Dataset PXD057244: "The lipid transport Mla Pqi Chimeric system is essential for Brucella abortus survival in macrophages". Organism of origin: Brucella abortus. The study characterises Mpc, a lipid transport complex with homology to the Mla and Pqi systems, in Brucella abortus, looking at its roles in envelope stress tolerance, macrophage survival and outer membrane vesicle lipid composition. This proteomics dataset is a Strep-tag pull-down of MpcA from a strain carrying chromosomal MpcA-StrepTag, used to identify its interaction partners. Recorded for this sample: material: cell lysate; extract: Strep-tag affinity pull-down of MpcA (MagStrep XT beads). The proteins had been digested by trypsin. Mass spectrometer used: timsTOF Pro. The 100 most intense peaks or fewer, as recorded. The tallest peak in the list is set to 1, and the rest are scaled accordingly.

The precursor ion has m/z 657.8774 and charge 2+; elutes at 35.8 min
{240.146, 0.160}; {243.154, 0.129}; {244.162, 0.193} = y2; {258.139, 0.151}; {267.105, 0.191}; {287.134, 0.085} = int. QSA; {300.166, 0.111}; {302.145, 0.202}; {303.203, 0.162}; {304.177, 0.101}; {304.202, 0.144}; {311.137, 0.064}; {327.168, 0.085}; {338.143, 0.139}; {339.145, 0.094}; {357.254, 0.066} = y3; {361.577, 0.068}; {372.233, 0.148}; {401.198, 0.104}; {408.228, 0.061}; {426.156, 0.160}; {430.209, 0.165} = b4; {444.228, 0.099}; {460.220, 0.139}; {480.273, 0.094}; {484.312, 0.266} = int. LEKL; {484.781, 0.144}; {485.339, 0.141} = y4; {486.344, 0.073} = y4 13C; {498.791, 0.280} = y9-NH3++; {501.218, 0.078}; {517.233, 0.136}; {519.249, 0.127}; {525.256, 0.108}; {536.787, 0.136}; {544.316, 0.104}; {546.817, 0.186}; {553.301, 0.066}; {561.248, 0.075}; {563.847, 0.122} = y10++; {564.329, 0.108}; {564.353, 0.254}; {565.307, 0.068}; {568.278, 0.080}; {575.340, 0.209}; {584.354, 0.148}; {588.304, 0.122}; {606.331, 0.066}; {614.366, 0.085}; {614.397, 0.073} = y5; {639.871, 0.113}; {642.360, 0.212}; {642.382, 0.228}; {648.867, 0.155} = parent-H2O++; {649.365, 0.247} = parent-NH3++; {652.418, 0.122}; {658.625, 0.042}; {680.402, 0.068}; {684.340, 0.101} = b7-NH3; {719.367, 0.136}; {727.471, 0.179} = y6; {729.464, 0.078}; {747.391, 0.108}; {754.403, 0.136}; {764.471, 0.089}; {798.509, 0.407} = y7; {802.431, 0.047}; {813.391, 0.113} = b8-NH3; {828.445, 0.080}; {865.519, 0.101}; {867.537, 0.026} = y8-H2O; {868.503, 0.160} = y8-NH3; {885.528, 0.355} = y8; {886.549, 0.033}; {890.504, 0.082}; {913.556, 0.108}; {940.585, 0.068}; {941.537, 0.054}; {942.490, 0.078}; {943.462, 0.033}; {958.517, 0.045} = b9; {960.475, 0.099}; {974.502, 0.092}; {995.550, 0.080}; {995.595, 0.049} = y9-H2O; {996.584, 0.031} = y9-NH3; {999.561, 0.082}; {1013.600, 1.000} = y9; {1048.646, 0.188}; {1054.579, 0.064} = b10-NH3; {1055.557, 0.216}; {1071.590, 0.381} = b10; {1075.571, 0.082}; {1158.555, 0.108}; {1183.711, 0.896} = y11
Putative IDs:
  MGLQSALEKLPK, 0.99
Mods: none
Molecular formula: C58H103N15O17S
Theoretical neutral mass: 1313.7377 Da
Precursor mass error: +1.9 ppm
Bond coverage: 10 of 11
Protein match: Chaperone protein ClpB (clpB, Q57B27)